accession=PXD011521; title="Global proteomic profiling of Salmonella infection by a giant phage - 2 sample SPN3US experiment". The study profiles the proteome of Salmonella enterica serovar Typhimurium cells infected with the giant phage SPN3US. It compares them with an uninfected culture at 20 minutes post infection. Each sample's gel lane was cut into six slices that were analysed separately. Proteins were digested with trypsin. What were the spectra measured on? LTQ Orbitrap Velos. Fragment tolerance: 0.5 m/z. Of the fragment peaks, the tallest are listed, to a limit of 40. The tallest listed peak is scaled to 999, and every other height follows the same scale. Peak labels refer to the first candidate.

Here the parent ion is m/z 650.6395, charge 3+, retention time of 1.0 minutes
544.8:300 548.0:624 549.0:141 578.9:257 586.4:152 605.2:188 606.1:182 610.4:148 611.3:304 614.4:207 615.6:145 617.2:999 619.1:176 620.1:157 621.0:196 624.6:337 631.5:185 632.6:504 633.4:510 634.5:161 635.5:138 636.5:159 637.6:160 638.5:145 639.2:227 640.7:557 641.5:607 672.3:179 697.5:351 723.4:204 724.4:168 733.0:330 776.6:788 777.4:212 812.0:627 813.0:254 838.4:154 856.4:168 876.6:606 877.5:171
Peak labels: 586.4 -> y_4 | 723.4 -> y_5 | 548.0 -> y_8 2+ | 640.7 -> y_10 2+ | 697.5 -> y_11 2+ | 733.0 -> y_12 2+ | 776.6 -> y_13 2+ | 812.0 -> y_14 2+ | 876.6 -> y_15 2+ | 617.2 -> y_16 3+ | 856.4 -> b_9 | 614.4 -> b_12 2+ | 605.2 -> y_9 2+ or b_12-H2O 2+
ID: TPEASALADAHYHFTYR 99%
Modified residues: none
Chemical formula: C88H124N24O27
Precursor error: -5.2 ppm
Explained intensity: 48%
Observed mass: 1948.897 Da
Order not fixed by the main ion series: A8-D9, A10-Y12, F14-R17